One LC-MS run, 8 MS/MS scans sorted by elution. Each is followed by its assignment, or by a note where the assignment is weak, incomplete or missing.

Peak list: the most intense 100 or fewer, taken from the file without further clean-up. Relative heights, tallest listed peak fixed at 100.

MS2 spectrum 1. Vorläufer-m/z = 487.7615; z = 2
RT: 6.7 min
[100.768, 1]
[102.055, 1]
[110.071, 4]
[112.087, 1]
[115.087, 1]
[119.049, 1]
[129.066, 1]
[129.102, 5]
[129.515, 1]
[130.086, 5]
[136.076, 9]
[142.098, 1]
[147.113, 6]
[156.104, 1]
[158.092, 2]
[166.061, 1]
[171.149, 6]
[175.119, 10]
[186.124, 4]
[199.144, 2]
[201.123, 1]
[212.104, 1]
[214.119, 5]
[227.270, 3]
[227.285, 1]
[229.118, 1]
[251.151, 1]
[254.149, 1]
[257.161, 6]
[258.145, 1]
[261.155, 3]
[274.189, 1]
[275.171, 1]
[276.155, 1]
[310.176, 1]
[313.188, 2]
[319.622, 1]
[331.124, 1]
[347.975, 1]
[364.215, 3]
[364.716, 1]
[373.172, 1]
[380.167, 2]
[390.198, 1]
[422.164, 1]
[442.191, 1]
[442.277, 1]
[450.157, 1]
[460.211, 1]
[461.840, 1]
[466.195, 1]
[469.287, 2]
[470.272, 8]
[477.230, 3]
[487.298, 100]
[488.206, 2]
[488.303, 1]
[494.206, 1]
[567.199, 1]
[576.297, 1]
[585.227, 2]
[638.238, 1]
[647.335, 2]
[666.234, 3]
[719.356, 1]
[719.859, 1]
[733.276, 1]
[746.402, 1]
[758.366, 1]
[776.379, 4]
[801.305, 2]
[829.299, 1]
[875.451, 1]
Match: VVEAVSNEK (prob. 99%)
PTMs: none
Theoretical neutral mass: 973.5080 Da
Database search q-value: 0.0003
Peak annotations: 147.11 [y(1)], 171.15 [a(2)], 130.09 [y(1)-NH3], 129.10 [y(1)-H2O], 776.38 [y(7)], 477.23 [y(4)], 647.34 [y(6)], 199.14 [b(2)], 758.37 [y(7)-H2O], 258.15 [y(2)-H2O], 310.18 [b(3)-H2O], 373.17 [y(3)-NH3], 576.30 [y(5)], 102.06 [E immonium], 276.16 [y(2)], 875.45 [y(8)], 390.20 [y(3)], 331.12 [int. SNE]

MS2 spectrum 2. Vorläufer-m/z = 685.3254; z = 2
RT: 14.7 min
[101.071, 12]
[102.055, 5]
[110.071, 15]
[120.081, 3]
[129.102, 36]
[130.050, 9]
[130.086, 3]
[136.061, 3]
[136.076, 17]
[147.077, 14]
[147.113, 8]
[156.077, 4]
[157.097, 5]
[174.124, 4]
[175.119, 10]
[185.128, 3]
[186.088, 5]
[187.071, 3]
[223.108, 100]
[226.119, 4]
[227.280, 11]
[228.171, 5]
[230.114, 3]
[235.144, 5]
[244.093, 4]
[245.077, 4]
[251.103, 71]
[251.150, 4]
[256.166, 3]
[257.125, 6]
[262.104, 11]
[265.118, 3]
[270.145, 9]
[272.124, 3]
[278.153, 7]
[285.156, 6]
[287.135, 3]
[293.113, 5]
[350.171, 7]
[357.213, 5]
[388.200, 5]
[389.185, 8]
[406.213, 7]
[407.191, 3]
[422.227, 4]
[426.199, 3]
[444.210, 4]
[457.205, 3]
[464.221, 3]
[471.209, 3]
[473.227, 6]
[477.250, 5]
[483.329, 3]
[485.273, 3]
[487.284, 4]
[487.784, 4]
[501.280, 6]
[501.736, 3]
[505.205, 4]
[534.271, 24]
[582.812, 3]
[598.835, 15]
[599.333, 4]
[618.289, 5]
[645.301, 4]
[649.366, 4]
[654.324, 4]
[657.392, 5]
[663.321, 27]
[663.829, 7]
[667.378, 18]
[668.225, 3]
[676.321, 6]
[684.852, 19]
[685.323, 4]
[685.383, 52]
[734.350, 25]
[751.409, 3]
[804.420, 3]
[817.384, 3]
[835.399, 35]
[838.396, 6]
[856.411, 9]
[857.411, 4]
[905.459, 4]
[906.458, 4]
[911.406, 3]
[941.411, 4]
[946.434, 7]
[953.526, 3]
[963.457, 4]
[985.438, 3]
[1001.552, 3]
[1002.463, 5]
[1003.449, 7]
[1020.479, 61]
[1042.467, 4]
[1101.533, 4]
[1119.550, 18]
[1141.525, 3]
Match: SYVGQTAEGAQMK (prob. 99%)
PTMs: none
Theoretical neutral mass: 1368.6344 Da
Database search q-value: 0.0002
Peak annotations: 223.11 [a(2)], 251.10 [b(2)], 1020.48 [y(10)], 129.10 [y(1)-H2O], 835.40 [y(8)], 734.35 [y(7)], 534.27 [y(5)], 1119.55 [y(11)], 136.08 [Y immonium], 101.07 [Q immonium], 147.11 [y(1)], 389.19 [b(4)-H2O], 406.21 [y(3)], 946.43 [b(10)-H2O], 350.17 [b(3)], 278.15 [y(2)], 1003.45 [y(10)-NH3], 285.16 [int. VGQ], 676.32 [precursor-H2O²⁺], 257.13 [int. GAQ], 473.23 [y(9)-H2O²⁺], 388.20 [y(3)-H2O], 157.10 [int. VG], 186.09 [int. GQ], 477.25 [y(4)], 102.06 [E immonium], 1002.46 [y(10)-H2O], 618.29 [b(6)-H2O], 1101.53 [y(11)-H2O], 645.30 [y(6)-H2O], 963.46 [y(9)], 685.32 [precursor²⁺], 130.09 [y(1)-NH3], 817.38 [y(8)-H2O], 187.07 [int. EG], 501.74 [y(10)-H2O²⁺], 230.11 [int. QT], 407.19 [b(4)], 287.14 [int. GQT]

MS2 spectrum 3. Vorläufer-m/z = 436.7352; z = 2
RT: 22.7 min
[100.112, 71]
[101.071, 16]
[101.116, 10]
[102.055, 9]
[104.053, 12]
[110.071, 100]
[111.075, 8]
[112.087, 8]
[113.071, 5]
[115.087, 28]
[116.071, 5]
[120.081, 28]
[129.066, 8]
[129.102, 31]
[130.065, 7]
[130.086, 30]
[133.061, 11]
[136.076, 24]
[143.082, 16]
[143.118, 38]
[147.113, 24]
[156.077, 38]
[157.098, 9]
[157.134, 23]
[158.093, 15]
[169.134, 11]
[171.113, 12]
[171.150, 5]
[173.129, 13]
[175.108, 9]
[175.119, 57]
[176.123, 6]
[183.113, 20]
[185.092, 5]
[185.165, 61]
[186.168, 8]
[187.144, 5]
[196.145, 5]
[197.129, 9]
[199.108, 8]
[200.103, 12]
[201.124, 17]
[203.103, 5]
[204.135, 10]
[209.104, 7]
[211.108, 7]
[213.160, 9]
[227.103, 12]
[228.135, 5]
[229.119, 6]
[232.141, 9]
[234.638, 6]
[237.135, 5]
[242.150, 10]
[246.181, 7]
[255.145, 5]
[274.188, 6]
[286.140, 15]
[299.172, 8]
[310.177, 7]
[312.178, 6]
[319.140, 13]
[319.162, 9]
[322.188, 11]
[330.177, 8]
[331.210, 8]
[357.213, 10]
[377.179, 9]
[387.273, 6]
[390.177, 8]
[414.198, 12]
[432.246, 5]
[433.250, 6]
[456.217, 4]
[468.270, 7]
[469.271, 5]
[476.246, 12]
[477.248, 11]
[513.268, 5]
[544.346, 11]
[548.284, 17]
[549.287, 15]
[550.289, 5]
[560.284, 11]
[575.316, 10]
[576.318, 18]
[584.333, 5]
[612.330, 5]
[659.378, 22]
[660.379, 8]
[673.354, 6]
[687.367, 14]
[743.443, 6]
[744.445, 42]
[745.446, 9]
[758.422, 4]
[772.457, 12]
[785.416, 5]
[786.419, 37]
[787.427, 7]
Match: AAGLGIAYH (prob. 75%)
Peak annotations: 110.07 [H immonium], 156.08 [y(1)], 115.09 [a(2)], 136.08 [Y immonium], 143.08 [b(2)], 319.14 [y(2)], 200.10 [b(3)], 560.28 [y(5)], 390.18 [y(3)], 111.08 [H immonium M+1]

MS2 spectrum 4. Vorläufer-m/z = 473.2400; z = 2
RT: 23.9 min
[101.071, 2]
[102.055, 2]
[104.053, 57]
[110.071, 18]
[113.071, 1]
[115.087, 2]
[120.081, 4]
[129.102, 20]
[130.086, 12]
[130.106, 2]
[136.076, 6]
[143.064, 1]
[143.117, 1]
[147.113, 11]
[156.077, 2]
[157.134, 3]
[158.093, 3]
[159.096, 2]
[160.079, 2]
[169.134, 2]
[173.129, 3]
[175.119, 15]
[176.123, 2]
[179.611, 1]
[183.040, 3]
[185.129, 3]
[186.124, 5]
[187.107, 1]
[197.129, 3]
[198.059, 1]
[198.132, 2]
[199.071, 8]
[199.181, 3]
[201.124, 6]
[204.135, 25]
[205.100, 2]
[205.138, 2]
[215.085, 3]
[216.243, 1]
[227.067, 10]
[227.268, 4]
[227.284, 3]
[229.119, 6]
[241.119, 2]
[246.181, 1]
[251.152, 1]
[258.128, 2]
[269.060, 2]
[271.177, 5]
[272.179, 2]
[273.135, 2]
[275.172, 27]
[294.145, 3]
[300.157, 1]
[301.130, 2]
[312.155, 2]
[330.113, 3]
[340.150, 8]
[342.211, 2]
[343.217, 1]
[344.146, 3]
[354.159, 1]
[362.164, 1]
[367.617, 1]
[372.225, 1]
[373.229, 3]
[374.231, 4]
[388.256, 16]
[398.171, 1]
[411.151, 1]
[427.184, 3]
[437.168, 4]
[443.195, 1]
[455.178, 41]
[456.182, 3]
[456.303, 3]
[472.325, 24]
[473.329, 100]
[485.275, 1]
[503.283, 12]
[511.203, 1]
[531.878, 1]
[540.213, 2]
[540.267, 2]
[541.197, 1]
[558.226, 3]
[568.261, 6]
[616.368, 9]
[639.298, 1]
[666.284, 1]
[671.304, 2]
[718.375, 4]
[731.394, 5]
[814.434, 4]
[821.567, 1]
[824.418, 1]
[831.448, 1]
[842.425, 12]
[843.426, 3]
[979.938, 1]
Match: MT[Dehydrated]DLDLAGK (prob. 85%)
PTMs: dehydration on T2
Theoretical neutral mass: 944.4637 Da
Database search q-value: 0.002
Peak annotations: 104.05 [M immonium], 275.17 [y(3)], 204.14 [y(2)], 129.10 [y(1)-H2O], 388.26 [y(4)], 130.09 [y(1)-NH3], 503.28 [y(5)], 147.11 [y(1)], 616.37 [y(6)], 199.07 [int. T[Dehydrated]D], 229.12 [int. DL], 201.12 [int. DL-CO], 186.12 [y(2)-H2O], 731.39 [y(7)], 814.43 [y(8)], 344.15 [int. DLD], 215.09 [b(2)], 157.13 [int. LA-CO], 427.18 [int. T[Dehydrated]DLD], 330.11 [b(3)], 294.15 [int. T[Dehydrated]DL-H2O], 185.13 [int. LA], 558.23 [b(5)], 671.30 [b(6)], 312.16 [int. T[Dehydrated]DL], 130.11 [y(1)-H2O M+1], 540.21 [b(5)-H2O], 205.14 [y(2) M+1], 300.16 [int. DLA], 443.20 [b(4)], 187.11 [y(2)-NH3], 485.28 [y(5)-H2O]

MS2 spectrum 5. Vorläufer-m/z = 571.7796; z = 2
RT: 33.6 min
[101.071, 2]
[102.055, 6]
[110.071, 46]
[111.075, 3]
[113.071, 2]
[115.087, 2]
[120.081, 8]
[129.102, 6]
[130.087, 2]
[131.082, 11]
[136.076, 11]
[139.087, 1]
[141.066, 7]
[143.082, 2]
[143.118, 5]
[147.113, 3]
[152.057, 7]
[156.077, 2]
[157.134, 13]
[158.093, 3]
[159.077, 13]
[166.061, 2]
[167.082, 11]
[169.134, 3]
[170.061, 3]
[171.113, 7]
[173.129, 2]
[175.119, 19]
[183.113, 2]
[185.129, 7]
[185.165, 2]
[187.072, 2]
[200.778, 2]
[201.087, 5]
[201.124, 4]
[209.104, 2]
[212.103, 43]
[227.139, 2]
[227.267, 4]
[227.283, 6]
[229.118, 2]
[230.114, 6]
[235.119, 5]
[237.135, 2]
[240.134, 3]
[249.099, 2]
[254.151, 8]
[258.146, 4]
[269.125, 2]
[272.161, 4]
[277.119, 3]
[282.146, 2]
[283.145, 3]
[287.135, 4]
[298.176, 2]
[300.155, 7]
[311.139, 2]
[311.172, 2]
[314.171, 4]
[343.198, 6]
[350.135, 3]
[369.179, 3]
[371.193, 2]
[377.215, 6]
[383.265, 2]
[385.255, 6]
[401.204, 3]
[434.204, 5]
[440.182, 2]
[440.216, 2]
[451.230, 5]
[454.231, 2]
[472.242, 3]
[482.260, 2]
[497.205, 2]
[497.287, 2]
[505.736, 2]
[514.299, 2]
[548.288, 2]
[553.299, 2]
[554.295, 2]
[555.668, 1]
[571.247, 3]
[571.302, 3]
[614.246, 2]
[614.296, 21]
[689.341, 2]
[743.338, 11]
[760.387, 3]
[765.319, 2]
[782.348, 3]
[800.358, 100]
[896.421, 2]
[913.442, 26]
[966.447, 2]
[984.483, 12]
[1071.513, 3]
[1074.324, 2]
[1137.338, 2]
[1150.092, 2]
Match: ASALGEYFER (prob. 99%)
PTMs: none
Theoretical neutral mass: 1141.5404 Da
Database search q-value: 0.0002
Peak annotations: 800.36 [y(6)], 212.10 [b(3)-H2O], 913.44 [y(7)], 614.30 [y(4)], 175.12 [y(1)], 157.13 [int. AL-CO], 159.08 [b(2)], 984.48 [y(8)], 136.08 [Y immonium], 131.08 [a(2)], 743.34 [y(5)], 254.15 [int. SAL-H2O], 120.08 [F immonium], 300.16 [int. LGE], 141.07 [b(2)-H2O], 185.13 [int. AL], 171.11 [int. LG], 343.20 [b(4)], 230.11 [b(3)], 102.06 [E immonium], 143.12 [int. LG-CO], 451.23 [y(3)], 434.20 [y(3)-NH3], 287.14 [y(2)-NH3], 272.16 [int. SAL], 350.14 [int. GEY], 158.09 [y(1)-NH3], 277.12 [int. FE], 283.15 [int. YF-CO], 1071.51 [y(9)], 782.35 [y(6)-H2O], 282.15 [int. LGE-H2O], 497.21 [int. GEYF], 440.18 [int. EYF], 371.19 [int. ALGE], 187.07 [int. GE], 896.42 [y(7)-NH3], 311.14 [int. YF]

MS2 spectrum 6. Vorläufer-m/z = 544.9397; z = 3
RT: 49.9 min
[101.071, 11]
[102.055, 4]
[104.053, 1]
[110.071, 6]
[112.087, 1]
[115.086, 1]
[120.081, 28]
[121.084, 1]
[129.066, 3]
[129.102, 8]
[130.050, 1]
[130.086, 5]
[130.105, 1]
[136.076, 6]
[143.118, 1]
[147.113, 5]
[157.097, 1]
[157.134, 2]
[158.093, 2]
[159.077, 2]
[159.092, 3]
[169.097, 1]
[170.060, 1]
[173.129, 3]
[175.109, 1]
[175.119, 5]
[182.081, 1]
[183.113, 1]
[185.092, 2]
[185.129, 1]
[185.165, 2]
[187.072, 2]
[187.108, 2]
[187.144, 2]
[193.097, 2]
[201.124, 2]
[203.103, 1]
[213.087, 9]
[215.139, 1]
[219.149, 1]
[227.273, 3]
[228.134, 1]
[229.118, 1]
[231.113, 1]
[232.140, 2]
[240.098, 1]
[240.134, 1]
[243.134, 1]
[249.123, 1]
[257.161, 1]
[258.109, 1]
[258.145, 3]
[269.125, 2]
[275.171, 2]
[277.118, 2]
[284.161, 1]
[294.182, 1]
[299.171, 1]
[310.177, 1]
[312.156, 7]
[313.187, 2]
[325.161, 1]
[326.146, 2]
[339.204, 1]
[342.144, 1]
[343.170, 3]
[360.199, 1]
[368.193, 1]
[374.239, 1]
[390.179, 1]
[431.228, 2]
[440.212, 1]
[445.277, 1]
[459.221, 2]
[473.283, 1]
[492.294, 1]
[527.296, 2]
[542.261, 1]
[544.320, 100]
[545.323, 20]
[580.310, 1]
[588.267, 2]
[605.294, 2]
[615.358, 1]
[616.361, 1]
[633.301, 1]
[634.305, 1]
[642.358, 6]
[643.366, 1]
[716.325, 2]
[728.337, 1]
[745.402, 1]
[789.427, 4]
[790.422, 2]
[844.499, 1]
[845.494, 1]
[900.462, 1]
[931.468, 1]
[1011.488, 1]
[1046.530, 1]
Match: GAPDVFEQFNT[Dehydrated]AVQK (prob. 85%)
PTMs: dehydration on T11
Theoretical neutral mass: 1631.7944 Da
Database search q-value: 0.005
Peak annotations: 120.08 [F immonium], 101.07 [a(2)], 129.10 [y(1)-H2O], 312.16 [int. PDV], 642.36 [y(6)], 147.11 [y(1)], 130.09 [y(1)-NH3], 789.43 [y(7)], 102.06 [E immonium], 129.07 [b(2)], 258.15 [y(2)-NH3], 275.17 [y(2)], 459.22 [int. PDVF], 588.27 [int. PDVFE], 269.13 [int. NT[Dehydrated]A], 716.33 [b(7)], 374.24 [y(3)], 257.16 [y(2)-H2O], 900.46 [y(8)-NH3], 121.08 [F immonium M+1], 643.37 [y(6) M+1], 299.17 [int. AVQ], 445.28 [y(4)], 368.19 [int. NT[Dehydrated]AV], 390.18 [int. QFN], 130.11 [y(1)-H2O M+1], 1046.53 [y(9)], 440.21 [b(5)]

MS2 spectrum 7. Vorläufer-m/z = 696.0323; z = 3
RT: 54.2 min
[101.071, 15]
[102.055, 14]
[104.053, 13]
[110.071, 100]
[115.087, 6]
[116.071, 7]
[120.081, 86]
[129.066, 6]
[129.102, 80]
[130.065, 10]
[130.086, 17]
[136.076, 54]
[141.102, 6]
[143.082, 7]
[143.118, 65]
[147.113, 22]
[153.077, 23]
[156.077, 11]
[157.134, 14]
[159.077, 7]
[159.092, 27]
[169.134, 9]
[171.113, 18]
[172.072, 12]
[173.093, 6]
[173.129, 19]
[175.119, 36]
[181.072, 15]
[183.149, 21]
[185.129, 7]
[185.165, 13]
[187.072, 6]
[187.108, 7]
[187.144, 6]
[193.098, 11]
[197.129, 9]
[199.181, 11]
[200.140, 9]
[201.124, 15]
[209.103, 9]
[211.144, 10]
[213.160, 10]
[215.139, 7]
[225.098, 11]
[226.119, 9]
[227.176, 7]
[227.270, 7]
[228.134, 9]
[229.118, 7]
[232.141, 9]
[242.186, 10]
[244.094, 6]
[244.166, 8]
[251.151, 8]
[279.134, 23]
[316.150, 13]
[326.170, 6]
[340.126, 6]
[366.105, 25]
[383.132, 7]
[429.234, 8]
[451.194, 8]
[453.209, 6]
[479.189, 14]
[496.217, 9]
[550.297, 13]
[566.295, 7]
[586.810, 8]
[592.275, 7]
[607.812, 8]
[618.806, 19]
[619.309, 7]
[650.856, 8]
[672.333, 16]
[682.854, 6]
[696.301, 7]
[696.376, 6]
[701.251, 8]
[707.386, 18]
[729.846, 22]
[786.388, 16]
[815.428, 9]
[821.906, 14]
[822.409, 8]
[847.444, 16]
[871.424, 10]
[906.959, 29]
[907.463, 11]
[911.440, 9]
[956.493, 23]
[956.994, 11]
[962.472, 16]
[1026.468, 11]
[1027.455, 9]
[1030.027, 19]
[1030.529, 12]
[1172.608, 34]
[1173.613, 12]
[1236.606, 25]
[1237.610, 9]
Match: [Carbamyl]-HSDIILKPLDGM[Oxidation]GGASIFR (prob. 65%)
Peak annotations: 110.07 [H immonium], 120.08 [F immonium], 175.12 [y(1)], 1172.61 [y(12)-CH4SO], 1236.61 [y(12)], 956.49 [b(18)²⁺], 153.08 [a(1)], 618.81 [y(12)²⁺], 707.39 [y(7)], 847.44 [y(9)-CH4SO], 962.47 [y(10)-CH4SO], 181.07 [b(1)], 104.05 [M immonium], 316.15 [int. SDI], 1173.61 [y(12)-CH4SO M+1], 956.99 [b(18)²⁺ M+1], 1026.47 [y(10)], 496.22 [b(4)], 1237.61 [y(12) M+1], 911.44 [y(9)], 650.86 [y(13)-CH4SO²⁺], 429.23 [int. SDII], 586.81 [y(12)-CH4SO²⁺], 383.13 [b(3)], 619.31 [y(12)²⁺ M+1], 682.85 [y(13)²⁺], 326.17 [int. PLD]

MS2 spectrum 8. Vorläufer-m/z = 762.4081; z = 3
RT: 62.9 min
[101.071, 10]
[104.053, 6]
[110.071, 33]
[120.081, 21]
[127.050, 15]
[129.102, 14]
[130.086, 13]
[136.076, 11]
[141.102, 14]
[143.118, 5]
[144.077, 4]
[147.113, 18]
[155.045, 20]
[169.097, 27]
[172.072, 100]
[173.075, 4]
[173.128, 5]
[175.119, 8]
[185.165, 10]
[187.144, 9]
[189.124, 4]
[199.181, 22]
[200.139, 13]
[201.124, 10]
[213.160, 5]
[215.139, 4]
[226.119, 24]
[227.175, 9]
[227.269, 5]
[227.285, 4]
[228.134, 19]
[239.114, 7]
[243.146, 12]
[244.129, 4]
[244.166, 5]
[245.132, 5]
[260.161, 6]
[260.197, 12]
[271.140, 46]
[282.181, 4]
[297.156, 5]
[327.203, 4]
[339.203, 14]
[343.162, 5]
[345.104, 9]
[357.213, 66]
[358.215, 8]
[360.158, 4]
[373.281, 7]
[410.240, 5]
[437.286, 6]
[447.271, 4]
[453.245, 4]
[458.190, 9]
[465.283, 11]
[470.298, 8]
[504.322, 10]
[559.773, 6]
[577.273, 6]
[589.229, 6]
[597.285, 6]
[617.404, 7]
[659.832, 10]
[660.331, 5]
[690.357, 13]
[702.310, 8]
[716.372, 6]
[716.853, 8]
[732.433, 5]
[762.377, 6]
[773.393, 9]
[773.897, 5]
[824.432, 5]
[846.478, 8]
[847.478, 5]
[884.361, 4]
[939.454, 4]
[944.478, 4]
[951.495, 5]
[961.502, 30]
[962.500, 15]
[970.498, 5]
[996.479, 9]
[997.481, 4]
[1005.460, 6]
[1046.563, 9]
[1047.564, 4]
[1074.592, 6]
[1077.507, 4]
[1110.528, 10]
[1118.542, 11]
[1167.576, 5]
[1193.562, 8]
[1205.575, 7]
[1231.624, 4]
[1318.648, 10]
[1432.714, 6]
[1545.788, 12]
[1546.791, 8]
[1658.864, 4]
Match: GNVINLSLGFSHPVDHQLPAGI (prob. 90%)
PTMs: none
Theoretical neutral mass: 2284.1964 Da
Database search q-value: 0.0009
Peak annotations: 172.07 [b(2)], 357.21 [y(4)], 271.14 [b(3)], 110.07 [H immonium], 226.12 [int. PAG], 120.08 [F immonium], 155.05 [b(2)-NH3], 339.20 [y(4)-H2O], 690.36 [int. PVDHQL], 243.15 [a(3)], 101.07 [Q immonium], 1046.56 [y(10)], 470.30 [y(5)], 358.22 [y(4) M+1], 577.27 [int. PVDHQ], 260.16 [y(3)], 410.24 [int. QLPA], 951.50 [y(18)²⁺], 189.12 [y(2)], 1047.56 [y(10) M+1], 144.08 [a(2)], 327.20 [int. NVI], 282.18 [int. LPA], 173.08 [b(2) M+1]

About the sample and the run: Cleaved with trypsin. The method of fragmentation was HCD.